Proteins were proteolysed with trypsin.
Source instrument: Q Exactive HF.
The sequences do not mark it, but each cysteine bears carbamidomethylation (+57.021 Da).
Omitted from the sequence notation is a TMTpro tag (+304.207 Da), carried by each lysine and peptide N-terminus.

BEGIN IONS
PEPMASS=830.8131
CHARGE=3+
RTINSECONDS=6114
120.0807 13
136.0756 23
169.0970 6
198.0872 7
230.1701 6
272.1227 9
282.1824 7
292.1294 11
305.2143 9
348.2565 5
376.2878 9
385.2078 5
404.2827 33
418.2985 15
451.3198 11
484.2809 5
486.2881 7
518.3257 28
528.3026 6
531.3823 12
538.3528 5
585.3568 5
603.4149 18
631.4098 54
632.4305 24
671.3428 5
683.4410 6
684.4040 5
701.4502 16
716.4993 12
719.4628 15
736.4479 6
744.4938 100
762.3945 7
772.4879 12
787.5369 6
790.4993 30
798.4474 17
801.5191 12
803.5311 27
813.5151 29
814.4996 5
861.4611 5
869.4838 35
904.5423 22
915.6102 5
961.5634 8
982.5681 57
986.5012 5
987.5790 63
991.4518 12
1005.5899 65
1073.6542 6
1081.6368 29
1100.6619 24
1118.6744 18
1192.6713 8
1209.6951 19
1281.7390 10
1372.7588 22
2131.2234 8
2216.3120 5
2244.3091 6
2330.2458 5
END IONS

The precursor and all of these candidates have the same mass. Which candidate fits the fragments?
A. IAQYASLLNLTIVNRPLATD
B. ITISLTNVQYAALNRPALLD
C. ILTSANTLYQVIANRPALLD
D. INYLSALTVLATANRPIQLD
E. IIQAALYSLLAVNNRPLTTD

Answer: C, ILTSANTLYQVIANRPALLD.

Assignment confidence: 99%
Assignments: 136.08 immonium Y; 169.10 int. PA; 282.18 int. PAL; 292.13 int. YQ; 305.21 cleaved tag; 418.30 b(1); 528.30 y(5); 531.38 b(2); 632.43 b(3); 684.40 y(6); 701.45 b(4)-H2O; 719.46 b(4); 772.49 b(5)-H2O; 790.50 b(5); 798.45 y(7); 869.48 y(8); 904.54 b(6); 982.57 y(9); 987.58 b(7)-H2O; 1005.59 b(7); 1081.64 y(10); 1100.66 b(8)-H2O; 1118.67 b(8); 1192.67 y(11)-NH3; 1209.70 y(11); 1281.74 b(9); 1372.76 y(12); 2131.22 b(17); 2216.31 a(18); 2244.31 b(18)